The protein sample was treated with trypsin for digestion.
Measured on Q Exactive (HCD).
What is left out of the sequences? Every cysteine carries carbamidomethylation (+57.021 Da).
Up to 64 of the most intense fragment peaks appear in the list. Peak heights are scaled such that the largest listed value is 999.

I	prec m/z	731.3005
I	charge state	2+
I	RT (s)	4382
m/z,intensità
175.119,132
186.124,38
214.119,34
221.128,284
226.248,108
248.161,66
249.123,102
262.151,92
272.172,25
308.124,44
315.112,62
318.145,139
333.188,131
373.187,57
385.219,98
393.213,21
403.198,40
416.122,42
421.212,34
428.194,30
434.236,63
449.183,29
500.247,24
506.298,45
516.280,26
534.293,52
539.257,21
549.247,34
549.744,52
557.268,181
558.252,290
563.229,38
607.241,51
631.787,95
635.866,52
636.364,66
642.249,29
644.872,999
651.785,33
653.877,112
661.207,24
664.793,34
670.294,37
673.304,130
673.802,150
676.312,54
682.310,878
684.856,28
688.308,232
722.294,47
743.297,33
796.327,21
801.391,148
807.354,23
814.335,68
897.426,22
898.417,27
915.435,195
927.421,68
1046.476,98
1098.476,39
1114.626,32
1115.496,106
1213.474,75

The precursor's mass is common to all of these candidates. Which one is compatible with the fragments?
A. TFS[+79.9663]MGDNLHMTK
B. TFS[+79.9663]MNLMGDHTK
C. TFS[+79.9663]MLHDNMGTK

Chosen: B (TFS[+79.9663]MNLMGDHTK). Series b and y, matched ions: 7 for A, 13 for B and 7 for C.

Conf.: 0.99
Peaks accounted for:
a_2: 221.128
y_2: 248.161
b_2: 249.123
b_3-H3PO4: 318.145
y_3: 385.219
b_3: 416.122
b_4-H3PO4: 449.183
y_4: 500.247
y_5-H2O: 539.257
y_5: 557.268
y_10-H3PO4^2: 558.252
b_5-H3PO4: 563.229
y_10^2: 607.241
y_11-H3PO4^2: 631.787
b_5: 661.207
y_6-H2O: 670.294
b_6-H3PO4: 676.312
prec-H3PO4^2: 682.310
y_6: 688.308
prec-H2O^2: 722.294
y_7: 801.391
b_7-H3PO4: 807.354
y_8-H2O: 897.426
y_8-NH3: 898.417
y_8: 915.435
y_9: 1046.476
y_10-H3PO4: 1115.496
y_10: 1213.474